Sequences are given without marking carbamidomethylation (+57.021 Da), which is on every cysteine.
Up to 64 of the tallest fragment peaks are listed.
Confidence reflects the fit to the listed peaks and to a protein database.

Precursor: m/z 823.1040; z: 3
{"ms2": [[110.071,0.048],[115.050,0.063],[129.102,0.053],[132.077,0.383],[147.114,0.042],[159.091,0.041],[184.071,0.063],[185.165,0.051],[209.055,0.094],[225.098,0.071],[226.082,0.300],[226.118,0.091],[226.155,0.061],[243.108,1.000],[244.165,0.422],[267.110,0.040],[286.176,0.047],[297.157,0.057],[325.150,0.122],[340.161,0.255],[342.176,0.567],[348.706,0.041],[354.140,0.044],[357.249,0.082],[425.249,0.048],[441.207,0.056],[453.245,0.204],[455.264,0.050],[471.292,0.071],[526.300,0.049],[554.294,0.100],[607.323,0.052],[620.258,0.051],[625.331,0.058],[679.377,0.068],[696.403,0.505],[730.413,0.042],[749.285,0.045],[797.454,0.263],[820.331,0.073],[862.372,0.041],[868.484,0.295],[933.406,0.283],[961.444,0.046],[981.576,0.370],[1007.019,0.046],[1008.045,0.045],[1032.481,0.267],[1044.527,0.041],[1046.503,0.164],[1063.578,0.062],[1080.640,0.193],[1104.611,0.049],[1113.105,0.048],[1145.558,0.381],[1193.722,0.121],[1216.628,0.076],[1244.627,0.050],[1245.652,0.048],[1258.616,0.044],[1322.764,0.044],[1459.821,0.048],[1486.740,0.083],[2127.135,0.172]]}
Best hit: NQVLATYMSHELVLATPQNLPK (confidence 0.99)
Chemical formula: C110H179N29O33S
Precursor mass error: -1.6 ppm
Intensity explained: 72%
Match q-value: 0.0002
Measured neutral mass: 2466.290 Da
Order not fixed by the main ion series: N1-Q2, T6-S9, P17-Q18
Peak identities:
110.071: immonium H
129.102: y(1)-H2O+
147.114: y(1)+
225.098: b(2)-H2O+
226.082: b(2)-NH3+
226.118: int(PQ)
226.155: y(2)-H2O+
243.108: b(2)+
244.165: y(2)+
267.110: int(HE)
286.176: int(LAT)
325.150: b(3)-NH3+
340.161: int(PQN)
342.176: b(3)+
348.706: y(6)++
354.140: int(SHE)
357.249: y(3)+
441.207: int(TPQN)
453.245: int(PQNL)
455.264: b(4)+
471.292: y(4)+
526.300: b(5)+
679.377: y(6)-NH3+
696.403: y(6)+
730.413: y(13)++
797.454: y(7)+
868.484: y(8)+
981.576: y(9)+
1007.019: y(18)++
1063.578: y(19)++
1080.640: y(10)+
1104.611: y(20)-NH3++
1113.105: y(20)++
1145.558: b(10)+
1193.722: y(11)+
1322.764: y(12)+
1459.821: y(13)+
1486.740: b(13)+

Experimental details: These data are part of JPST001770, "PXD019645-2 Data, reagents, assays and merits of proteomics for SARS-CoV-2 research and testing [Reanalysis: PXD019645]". The proteins were cleaved with trypsin. The experiment used Orbitrap Fusion Lumos as its mass spectrometer.